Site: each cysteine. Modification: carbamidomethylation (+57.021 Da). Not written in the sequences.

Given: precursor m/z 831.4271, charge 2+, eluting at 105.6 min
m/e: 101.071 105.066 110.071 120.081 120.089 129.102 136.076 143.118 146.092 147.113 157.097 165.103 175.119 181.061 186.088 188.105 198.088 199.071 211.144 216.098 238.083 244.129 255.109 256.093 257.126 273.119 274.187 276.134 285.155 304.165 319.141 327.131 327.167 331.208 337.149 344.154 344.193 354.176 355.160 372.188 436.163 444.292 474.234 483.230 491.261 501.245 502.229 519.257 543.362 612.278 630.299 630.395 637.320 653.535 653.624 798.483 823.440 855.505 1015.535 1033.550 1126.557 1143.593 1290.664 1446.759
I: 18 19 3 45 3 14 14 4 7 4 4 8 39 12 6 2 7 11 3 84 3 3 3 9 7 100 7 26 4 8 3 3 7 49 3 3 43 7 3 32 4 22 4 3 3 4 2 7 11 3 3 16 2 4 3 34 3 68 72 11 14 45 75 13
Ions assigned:
101.07: immonium Q
120.08: immonium F
129.10: internal GV-CO
157.10: internal GV
175.12: y1
186.09: internal QG
188.11: a2
198.09: b2-H2O
199.07: b2-NH3
216.10: b2
255.11: b3-H2O
256.09: b3-NH3
273.12: b3
274.19: y2
276.13: internal FQ
285.16: internal QGV
304.17: internal GVF
331.21: y3
344.19: a4
354.18: b4-H2O
355.16: b4-NH3
372.19: b4
436.16: internal FQC
444.29: y4
491.26: a5
501.25: b5-H2O
502.23: b5-NH3
519.26: b5
543.36: y5
630.40: y6
637.32: y12-NH3++
798.48: y8
855.51: y9
1015.54: y10
1143.59: y11
1290.66: y12
1446.76: y14
First choice: SQGVFQCGPASVIGVR (prob. 0.99)
Mass error: +2.5 ppm; Intensity explained: 85%; Backbone bonds with an ion: 13 of 15; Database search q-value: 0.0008; Protein: Protein-glutamine gamma-glutamyltransferase E (TGM3, Q08188); Residues: 361-376; Organism: Homo sapiens; Stretches of unproven order: S1-Q2, P9-A10

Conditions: In terms of species, the sample is from Homo sapiens. Cleavage enzyme: trypsin. The spectra come from Q Exactive, and fragmentation was by HCD.